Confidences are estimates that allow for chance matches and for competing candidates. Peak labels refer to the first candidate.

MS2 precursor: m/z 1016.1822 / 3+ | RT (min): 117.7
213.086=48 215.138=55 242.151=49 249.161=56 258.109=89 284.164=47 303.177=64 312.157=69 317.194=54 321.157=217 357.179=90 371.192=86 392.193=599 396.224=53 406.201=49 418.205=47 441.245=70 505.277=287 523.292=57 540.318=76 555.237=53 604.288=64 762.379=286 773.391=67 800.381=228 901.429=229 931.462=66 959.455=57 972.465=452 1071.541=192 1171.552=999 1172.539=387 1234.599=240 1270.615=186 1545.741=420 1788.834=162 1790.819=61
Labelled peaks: 317.194 = y3; 800.381 = y8; 901.429 = y9; 972.465 = y10; 1071.541 = y11; 1234.599 = y12; 1545.741 = y15; 1788.834 = y18; 441.245 = b5; 540.318 = b6; 523.292 = b6-NH3; 242.151 = int(IGA); 312.157 = int(PDV); 357.179 = int(IGAD)
First choice: GVLGNVSLEYLIGADPDVYVATGGTHMAAR
How sure: high, 90%
PTMs: none; Molecular formula: C134H212N36O43S; Calculated mass: 3045.5230 Da; Precursor error: +0.6 ppm; Backbone bonds with an ion: 10 of 29; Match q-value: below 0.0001; Source protein: Periplasmic binding protein (Pden_2567, A1B560); Protein positions: 238-267; Taxon: Paracoccus denitrificans

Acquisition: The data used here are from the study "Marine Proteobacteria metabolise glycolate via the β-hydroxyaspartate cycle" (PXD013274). The sample is from Paracoccus denitrificans PD1222. Recorded for this sample: strain: PD1222; material: cells; time: mid-exponential phase; extract: SDS lysate, tryptic peptides (SP3). The protease here was trypsin. Which instrument? Q Exactive.